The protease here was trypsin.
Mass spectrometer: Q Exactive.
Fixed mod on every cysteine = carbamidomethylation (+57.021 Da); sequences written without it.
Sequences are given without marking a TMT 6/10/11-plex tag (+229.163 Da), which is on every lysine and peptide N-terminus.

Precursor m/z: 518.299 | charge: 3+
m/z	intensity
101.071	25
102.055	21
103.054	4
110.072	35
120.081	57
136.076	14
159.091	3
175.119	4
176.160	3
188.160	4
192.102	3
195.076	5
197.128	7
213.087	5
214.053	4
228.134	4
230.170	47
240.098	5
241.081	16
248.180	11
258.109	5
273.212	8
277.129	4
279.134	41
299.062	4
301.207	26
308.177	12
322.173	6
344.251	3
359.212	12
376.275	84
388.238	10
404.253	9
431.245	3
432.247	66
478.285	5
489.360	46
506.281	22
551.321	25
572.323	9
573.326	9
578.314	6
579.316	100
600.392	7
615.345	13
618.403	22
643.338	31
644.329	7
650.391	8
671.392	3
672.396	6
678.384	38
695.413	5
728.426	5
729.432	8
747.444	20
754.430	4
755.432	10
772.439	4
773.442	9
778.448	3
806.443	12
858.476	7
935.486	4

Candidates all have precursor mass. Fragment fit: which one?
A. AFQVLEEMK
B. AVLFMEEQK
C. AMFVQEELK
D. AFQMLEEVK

AMFVQEELK, labeled C. Matched fragment ions of the b and y series: 2 for A, 2 for B, 10 for C and 2 for D.

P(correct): 99%
What each peak is: 376.275 (y1 +K) | 489.360 (y2 +L) | 618.403 (y3 +E) | 747.444 (y4 +E) | 301.207 (b1 +A) | 432.247 (b2 +M) | 579.316 (b3 +F) | 678.384 (b4 +V) | 806.443 (b5 +Q) | 935.486 (b6 +E) | 600.392 (y3-H2O) | 729.432 (y4-H2O) | 858.476 (y5-NH3) | 273.212 (a1) | 404.253 (a2) | 551.321 (a3) | 650.391 (a4) | 778.448 (a5) | 228.134 (internal VQ) | 240.098 (internal QE-H2O) | 258.109 (internal QE) | 101.071 (immonium Q) | 102.055 (immonium E) | 120.081 (immonium F) | 230.170 (cleaved tag)